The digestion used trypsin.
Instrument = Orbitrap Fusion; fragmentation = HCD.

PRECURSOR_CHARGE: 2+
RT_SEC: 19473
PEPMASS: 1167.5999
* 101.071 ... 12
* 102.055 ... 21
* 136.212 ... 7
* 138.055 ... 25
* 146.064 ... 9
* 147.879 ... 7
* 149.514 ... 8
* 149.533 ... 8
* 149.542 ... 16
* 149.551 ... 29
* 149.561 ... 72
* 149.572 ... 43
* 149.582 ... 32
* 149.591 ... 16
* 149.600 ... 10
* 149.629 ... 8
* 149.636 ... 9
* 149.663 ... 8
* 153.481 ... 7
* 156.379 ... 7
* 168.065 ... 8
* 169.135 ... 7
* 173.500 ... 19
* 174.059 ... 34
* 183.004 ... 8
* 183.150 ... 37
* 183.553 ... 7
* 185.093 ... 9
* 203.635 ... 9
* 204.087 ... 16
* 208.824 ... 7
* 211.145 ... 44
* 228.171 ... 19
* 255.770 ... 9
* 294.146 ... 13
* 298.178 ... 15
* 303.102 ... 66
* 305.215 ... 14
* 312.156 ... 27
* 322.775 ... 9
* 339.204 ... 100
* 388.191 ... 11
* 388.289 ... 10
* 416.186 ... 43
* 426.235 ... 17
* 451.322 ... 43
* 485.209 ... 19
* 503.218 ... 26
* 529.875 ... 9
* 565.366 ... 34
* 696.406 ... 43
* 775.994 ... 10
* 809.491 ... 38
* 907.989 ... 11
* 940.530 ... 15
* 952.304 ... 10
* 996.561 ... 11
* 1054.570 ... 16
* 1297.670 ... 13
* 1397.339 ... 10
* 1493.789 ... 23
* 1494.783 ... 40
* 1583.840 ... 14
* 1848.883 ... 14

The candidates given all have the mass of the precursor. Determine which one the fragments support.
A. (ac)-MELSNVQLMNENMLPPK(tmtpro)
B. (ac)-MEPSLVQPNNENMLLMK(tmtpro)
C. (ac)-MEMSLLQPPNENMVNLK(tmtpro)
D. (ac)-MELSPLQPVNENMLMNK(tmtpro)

Best fit: D
Matched b and y ions by option: 5 for A, 3 for B, 3 for C and 12 for D.

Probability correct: 99%
Fragment matches: immonium Q = 101.071; immonium E = 102.055; a(1) = 146.064; b(1) = 174.059; int(LSP) = 298.178; b(2) = 303.102; intact tag = 305.215; int(PLQ) = 339.204; a(3) = 388.191; b(3) = 416.186; int(SPLQ) = 426.235; y(1) = 451.322; b(4)-H2O = 485.209; b(4) = 503.218; y(2) = 565.366; y(3) = 696.406; y(4) = 809.491; y(13)-NH3²⁺ = 907.989; y(5) = 940.530; y(6) = 1054.570; y(8) = 1297.670; y(10) = 1493.789; y(10)+i = 1494.783